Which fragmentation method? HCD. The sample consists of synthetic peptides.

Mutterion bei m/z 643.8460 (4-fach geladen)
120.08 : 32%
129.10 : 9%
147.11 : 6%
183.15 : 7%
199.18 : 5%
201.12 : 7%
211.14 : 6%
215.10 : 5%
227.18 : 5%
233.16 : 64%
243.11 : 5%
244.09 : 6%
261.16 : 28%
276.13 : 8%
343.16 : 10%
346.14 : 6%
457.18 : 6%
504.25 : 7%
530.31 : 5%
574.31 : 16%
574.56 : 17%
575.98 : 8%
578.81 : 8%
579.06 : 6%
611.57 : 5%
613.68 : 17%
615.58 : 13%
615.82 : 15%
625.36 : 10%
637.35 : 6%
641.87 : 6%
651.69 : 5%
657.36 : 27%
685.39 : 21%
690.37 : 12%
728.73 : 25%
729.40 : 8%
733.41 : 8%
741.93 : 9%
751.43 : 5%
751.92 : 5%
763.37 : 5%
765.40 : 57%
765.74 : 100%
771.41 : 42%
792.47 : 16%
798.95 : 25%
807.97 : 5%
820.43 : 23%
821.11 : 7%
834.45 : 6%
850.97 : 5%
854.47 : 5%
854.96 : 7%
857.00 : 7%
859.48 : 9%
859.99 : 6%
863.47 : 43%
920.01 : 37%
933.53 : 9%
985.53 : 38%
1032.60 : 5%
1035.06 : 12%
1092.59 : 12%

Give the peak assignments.
y1+ +K at 147.11, y6+ at 733.41, y8+ +SI at 933.53, y9+ +V at 1032.60, y11++ +HL at 641.87, y12++ +S at 685.39, y13++ +I at 741.93, y14++ +N at 798.95, y15++ +E at 863.47, y15+++ at 575.98, y16++ +L at 920.01, y16+++ at 613.68, y17++ +M at 985.53, y17+++ at 657.36, y18++ +V at 1035.06, y18+++ at 690.37, y19++ +D at 1092.59, y19+++ at 728.73, y20+++ +Q at 771.41, y20++++ at 578.81, y21++++ +F at 615.58, b2+ +LF at 261.16, b4+ +QD at 504.25, b14++ at 820.43, y1-H2O+ at 129.10, y15-H2O++ at 854.47, y15-NH3++ at 854.96, a2+ at 233.16, int. IS at 201.12, int. DV at 215.10, int. QD at 244.09, int. FQ at 276.13, int. QDV at 343.16, int. DVM at 346.14, imm(F) at 120.08, y20++++ M+1 at 579.06, y21++++ M+1 at 615.82

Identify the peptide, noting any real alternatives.
LFQDVMLENISHLVSIGKQLC(+57.02)K (prob. 0.99)